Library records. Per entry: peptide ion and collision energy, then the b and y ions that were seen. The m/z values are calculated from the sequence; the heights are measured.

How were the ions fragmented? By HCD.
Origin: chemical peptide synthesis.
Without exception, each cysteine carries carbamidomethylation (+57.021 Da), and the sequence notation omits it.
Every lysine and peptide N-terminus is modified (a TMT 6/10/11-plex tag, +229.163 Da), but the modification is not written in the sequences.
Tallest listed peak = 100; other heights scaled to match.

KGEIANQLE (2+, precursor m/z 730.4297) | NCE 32
148.060 | 4 <y1>
261.145 | 5 <y2>
389.203 | 1 <y3>
443.792 | 11 <b4^2+>
479.310 | 14 <b5^2+>
536.332 | 38 <b6^2+>
587.428 | 4 <b1>
600.361 | 100 <b7^2+>
656.903 | 27 <b8^2+>
773.492 | 6 <b3>
886.576 | 5 <b4>
957.613 | 5 <b5>
1071.656 | 8 <b6>
1199.715 | 2 <b7>

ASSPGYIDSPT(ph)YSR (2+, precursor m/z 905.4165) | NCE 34
175.119 | 26 <y1>
262.151 | 18 <y2>
301.207 | 29 <b1>
388.239 | 27 <b2>
425.214 | 26 <y3>
475.271 | 46 <b3>
629.346 | 13 <b5>
790.313 | 7 <y6>
792.409 | 26 <b6>
1020.520 | 100 <b8>
1107.552 | 20 <b9>

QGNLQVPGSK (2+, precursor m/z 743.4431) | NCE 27
358.229 | 17 <b1>
376.276 | 8 <y1>
415.250 | 4 <b2>
463.308 | 1 <y2>
520.329 | 3 <y3>
529.293 | 7 <b3>
617.382 | 100 <y4>
642.377 | 11 <b4>
716.450 | 17 <y5>
770.436 | 30 <b5>
844.509 | 9 <y6>
869.504 | 55 <b6>
957.593 | 4 <y7>
1023.578 | 1 <b8>
1071.636 | 2 <y8>
1110.610 | 2 <b9>
1128.657 | 8 <y9>